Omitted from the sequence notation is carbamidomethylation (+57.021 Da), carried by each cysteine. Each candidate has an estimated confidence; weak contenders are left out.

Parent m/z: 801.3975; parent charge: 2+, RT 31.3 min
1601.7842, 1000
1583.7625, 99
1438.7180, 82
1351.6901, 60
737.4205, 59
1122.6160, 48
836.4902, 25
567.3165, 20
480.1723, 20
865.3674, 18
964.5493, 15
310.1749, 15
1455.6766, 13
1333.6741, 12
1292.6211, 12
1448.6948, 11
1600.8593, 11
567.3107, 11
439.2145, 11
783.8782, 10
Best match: YSNDGTQVGLKEYK
Probability: 99%
Theoretical neutral mass: 1600.7733 Da; Cleavages seen: 10 of 13
Assigned peaks: y2 310.17, y3 439.21, y4 567.32, y6 737.42, y7 836.49, y8 964.55, y10 1122.62, y12 1351.69, y13 1438.72, b4 480.17, b8 865.37, b12 1292.62, b13 1455.68, y12-H2O 1333.67, p 1601.78

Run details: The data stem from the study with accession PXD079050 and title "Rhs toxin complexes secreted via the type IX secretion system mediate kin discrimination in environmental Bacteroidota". The biological material was derived from Chryseobacterium nematophagum. Sample details: material: culture supernatant (secreted proteins); genotype: wild type; time: overnight culture; extract: TCA precipitation. Digestion was done with trypsin. The data come from timsTOF HT.